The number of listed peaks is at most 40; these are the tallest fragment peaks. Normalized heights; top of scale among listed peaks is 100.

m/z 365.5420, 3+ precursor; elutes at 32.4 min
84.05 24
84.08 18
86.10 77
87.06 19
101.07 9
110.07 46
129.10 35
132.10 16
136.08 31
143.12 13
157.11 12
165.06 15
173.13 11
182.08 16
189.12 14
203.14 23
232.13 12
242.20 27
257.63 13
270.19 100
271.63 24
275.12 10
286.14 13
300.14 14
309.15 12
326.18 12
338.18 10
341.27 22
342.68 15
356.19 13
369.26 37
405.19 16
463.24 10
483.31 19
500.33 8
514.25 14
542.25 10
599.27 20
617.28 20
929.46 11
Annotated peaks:
y1 +L 132.10
y3 +HS 356.19
b2 +RL 270.19
b3 +V 369.26
b4 +N 483.31
y3-H2O 338.18
a2 242.20
a3 341.27
Imm-Q-NH3 84.05
Imm-L/I 86.10
Imm-N 87.06
Imm-Q 101.07
Imm-H 110.07
Sequence: RLVNQQHSL 0.99
Mods: none | Theoretical neutral mass: 1093.5992 Da | Precursor error: +4.5 ppm | Share of listed intensity explained: 50% | Cleavages seen: 5 of 8 | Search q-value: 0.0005 | Protein: Tetratricopeptide repeat protein 17 (TTC17, Q96AE7) | Location: 413-421 | Protein's organism: Homo sapiens | Order taken from the database: R1-L2, H7-S8

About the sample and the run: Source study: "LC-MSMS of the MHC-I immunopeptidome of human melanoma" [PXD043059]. Sample from Homo sapiens. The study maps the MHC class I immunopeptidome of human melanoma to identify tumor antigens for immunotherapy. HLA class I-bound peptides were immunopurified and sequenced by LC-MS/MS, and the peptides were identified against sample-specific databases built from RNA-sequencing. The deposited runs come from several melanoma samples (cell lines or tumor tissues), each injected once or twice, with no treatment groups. Sample details: extract: MHC class I immunoprecipitated peptides. No protease was used to prepare these peptides. The instrument used was orbitrap.